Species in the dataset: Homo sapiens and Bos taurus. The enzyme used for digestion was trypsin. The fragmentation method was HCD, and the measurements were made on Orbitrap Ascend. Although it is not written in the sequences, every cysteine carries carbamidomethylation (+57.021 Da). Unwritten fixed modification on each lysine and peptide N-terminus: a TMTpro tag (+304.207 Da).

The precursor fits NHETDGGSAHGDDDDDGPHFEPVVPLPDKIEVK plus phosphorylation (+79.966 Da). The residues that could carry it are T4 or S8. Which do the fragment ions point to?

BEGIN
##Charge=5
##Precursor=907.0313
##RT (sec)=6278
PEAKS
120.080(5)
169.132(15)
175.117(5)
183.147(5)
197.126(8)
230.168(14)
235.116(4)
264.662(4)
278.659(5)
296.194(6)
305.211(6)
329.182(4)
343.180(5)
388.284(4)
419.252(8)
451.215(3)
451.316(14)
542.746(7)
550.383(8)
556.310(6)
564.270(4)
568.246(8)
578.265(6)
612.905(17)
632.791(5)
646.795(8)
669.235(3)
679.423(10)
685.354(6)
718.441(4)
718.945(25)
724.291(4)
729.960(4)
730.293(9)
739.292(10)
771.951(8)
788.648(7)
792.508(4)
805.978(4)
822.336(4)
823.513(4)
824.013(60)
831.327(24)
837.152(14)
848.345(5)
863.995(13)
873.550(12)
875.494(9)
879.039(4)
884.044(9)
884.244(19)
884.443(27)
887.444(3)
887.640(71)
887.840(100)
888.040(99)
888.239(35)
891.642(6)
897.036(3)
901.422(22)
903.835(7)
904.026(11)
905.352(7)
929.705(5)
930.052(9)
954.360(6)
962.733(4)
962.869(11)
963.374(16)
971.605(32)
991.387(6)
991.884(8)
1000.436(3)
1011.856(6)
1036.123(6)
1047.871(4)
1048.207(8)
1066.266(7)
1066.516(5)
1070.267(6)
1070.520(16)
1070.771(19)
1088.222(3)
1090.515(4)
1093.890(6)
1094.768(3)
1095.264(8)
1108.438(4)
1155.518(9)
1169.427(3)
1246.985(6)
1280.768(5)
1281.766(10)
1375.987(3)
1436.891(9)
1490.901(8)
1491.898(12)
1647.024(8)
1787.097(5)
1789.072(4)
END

The modified residue is S8: NHETDGGS[+79.9663]AHGDDDDDGPHFEPVVPLPDKIEVK. The ions b5^2 at 451.215 and b5 at 901.422 fit S8 and not T4.

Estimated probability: 98%
Assigned peaks: 120.080 (imm(F)), 169.132 (int. PV-28), 197.126 (int. PV), 235.116 (int. PH), 278.659 (b2^2), 296.194 (int. PVV), 305.211 (tag ion), 343.180 (b3^2), 419.252 (b1), 451.215 (b5^2), 451.316 (y1), 542.746 (b8-98^2), 550.383 (y2), 556.310 (b2), 578.265 (b9-98^2), 612.905 (y5^2), 646.795 (b10-98^2), 679.423 (y3), 685.354 (b3), 718.945 (y7^2), 724.291 (b11^2), 771.951 (b19^3), 792.508 (y4), 824.013 (y9^2), 837.152 (y17^3), 863.995 (b21^3), 873.550 (y10^2), 875.494 (y18^3), 887.444 (prec-98^5), 901.422 (b5), 905.352 (b15-98^2), 962.869 (b16-98^2), 963.374 (b16-98^2 13C), 971.605 (y12^2), 991.387 (b17-98^2), 991.884 (b17-98^2 13C), 1011.856 (b16^2), 1036.123 (y13^2), 1047.871 (y23^3), 1048.207 (y23^3 13C), 1108.438 (b19-98^2), 1155.518 (b9-98), 1436.891 (y7), 1647.024 (y9)